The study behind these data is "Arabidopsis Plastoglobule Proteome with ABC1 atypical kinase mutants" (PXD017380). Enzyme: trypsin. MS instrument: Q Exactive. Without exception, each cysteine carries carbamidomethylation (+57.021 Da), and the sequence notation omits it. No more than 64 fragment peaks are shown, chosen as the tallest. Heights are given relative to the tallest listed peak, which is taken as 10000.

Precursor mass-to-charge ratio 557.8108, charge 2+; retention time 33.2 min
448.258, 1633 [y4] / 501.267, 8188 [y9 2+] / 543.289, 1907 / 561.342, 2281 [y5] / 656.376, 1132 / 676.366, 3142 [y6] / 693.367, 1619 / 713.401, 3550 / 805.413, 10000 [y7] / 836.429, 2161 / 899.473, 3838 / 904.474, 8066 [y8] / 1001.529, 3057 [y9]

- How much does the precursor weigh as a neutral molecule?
  Evaluating 2 × (m/z − 1.00728) gives 1113.607 Da.

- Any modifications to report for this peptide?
  Negative.

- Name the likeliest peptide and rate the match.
  LPVEDIVSSR
ID confidence: 99%